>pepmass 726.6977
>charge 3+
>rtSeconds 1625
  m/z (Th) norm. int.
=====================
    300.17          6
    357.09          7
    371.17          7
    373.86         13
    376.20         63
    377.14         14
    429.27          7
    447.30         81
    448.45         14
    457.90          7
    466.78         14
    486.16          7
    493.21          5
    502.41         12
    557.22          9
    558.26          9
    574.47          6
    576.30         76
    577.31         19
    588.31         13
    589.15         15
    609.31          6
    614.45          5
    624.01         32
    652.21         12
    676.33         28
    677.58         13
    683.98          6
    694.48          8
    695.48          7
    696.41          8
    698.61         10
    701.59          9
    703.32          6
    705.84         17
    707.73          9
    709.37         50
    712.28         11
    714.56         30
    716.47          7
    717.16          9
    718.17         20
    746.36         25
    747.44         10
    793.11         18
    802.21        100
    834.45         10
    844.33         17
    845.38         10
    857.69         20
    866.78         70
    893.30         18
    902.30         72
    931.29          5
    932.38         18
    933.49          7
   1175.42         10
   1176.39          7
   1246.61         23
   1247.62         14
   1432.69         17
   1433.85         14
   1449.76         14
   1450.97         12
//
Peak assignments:
- y(1) +K[+229.1629], 376.20
- y(2) +A, 447.30
- y(3) +E, 576.30
- y(4) +K[+42.0106], 746.36
- y(4)^2+, 373.86
- y(6) +GE, 932.38
- y(7)^2+ +A, 502.41
- y(11)^2+, 703.32
- b(3) +[+229.1629]-TEE, 589.15
- b(4) +S, 676.33
- b(6) +PA, 844.33
- b(7) +S, 931.29
- b(9) +DE, 1175.42
- b(9)^2+, 588.31
- b(10) +A, 1246.61
- b(10)^2+, 624.01
- b(11)^2+ +G, 652.21
- b(12) +E, 1432.69
- b(12)^2+, 717.16
- b(13)^2+ +K[+42.0106], 802.21
- b(14)^2+ +E, 866.78
- b(15)^2+ +A, 902.30
- y(2)-H2O, 429.27
- y(11)-H2O^2+, 694.48
- b(12)-H2O^2+, 707.73
- y(1) isotope, 377.14
- y(2) isotope, 448.45
- y(3) isotope, 577.31
- y(4) isotope, 747.44
- b(6) isotope, 845.38
- y(6) isotope, 933.49
- b(9) isotope, 1176.39
- b(12) isotope, 1433.85
Top candidate: [+229.1629]-TEESPASDEAGEK[+42.0106]EAK[+229.1629]
Reliability: 0.99
Also possible: -
Chemical formula: C85[13C]8H150N20[15N]2O37
Calculated mass: 2177.0741 Da
Backbone bonds with an ion: 12 of 15
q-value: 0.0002
From protein: Non-histone chromosomal protein HMG-14 (HMGN1, P05114)
Observed mass: 2177.071 Da
Stretches of unproven order: T1-E3, D8-E9

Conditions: Organism of origin: Homo sapiens. Recorded for this sample: material: cells; health: high grade serous ovarian cancer; extract: acetyl-lysine peptide enrichment (acetylome); multiplexed conditions: cell line pairs (platinum-sensitive and resistant), carboplatin 8 h, 24 h or vehicle, plus bridge channel. Proteolysis: trypsin. How were the spectra acquired? On Orbitrap Fusion, using CID. Fragment m/z values are accurate only to about 0.5.